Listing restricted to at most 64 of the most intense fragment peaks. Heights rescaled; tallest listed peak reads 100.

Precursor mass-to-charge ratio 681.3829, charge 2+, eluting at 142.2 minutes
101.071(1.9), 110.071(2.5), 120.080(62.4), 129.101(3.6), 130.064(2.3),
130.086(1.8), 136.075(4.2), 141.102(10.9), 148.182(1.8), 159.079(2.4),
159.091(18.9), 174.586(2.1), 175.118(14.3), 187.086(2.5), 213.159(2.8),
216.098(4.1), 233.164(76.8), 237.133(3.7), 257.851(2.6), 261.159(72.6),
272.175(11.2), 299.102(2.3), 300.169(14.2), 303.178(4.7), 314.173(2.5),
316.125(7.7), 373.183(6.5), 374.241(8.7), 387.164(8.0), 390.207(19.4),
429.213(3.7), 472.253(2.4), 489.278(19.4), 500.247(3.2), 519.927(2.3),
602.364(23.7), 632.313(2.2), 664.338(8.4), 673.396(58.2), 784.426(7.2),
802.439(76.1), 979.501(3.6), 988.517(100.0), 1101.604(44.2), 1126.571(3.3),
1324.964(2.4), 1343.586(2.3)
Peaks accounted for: 101.071 = imm. Q; 120.080 = imm. F; 159.091 = imm. W; 175.118 = y1; 213.159 = int LV; 216.098 = int SQ; 233.164 = a2; 261.159 = b2; 272.175 = int LW-28; 300.169 = int LW; 303.178 = y2; 314.173 = int EAL; 316.125 = int WE; 373.183 = y3-17; 374.241 = b3; 387.164 = int WEA; 390.207 = y3; 429.213 = int LWE; 472.253 = y4-17; 489.278 = y4; 500.247 = int LWEA; 602.364 = y5; 673.396 = y6; 784.426 = y7-18; 802.439 = y7; 988.517 = y8; 1101.604 = y9
Proposed sequence: FLLWEALVSQR, probability 99%
Molecular formula: C65H100N16O16
Calculated mass: 1360.7503 Da
Mass error: +0.7 ppm
Matched intensity: 91%
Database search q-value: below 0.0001
From protein: Cytochrome c oxidase subunit 1 (COI, P41774)
Position in protein: 488-498
Observed mass: 1360.751 Da
Stretches of unproven order: F1-L2

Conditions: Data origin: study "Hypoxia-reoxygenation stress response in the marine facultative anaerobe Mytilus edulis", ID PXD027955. Taxonomy: Mytilus edulis. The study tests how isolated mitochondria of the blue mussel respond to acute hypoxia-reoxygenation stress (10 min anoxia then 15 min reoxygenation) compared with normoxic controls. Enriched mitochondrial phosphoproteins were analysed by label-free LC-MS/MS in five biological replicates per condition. The sample: material: digestive gland mitochondria; extract: phosphoprotein enrichment; treatment: hypoxia-reoxygenation (10 min anoxia, 15 min reoxygenation). The sample was digested using trypsin. The spectra were recorded on Q Exactive.